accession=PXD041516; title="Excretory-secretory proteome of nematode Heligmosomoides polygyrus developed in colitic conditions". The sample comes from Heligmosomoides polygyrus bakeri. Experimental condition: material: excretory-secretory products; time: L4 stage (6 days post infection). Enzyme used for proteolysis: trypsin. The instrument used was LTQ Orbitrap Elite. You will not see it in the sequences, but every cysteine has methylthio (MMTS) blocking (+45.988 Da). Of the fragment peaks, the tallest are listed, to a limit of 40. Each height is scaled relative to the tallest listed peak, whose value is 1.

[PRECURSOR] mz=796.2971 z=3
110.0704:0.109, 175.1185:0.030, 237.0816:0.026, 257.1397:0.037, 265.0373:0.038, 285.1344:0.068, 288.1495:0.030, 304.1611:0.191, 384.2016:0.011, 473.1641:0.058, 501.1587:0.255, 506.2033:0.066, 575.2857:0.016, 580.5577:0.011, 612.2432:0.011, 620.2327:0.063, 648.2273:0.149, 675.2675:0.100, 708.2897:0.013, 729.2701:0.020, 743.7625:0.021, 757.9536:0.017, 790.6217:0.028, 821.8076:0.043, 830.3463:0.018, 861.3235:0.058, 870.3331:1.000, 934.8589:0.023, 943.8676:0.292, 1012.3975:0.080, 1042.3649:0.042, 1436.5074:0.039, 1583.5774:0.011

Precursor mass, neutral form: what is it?
The value is 2385.869 Da, the product of (m/z − 1.00728) and 3.

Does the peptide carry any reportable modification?
No, nothing to report.

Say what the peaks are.
immonium H 110.07; y1+ 175.12; int HF-CO 257.14; int HF 285.13; y4++ 288.15; y2+ 304.16; int VHF 384.20; a4+ 473.16; b4+ 501.16; y8++ 506.20; y4+ 575.29; y10++ 612.24; a5+ 620.23; b5+ 648.23; y17+++ 675.27; y18+++ 708.29; y12++ 743.76; y19+++ 757.95; prec-NH3+++ 790.62; y14++ 821.81; y15-H2O++ 861.32; y15++ 870.33; y16-H2O++ 934.86; y16++ 943.87; y17++ 1012.40; b18++ 1042.36

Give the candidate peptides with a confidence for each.
1. DCVHFPGVCNPDATCDRDER - very high, 99%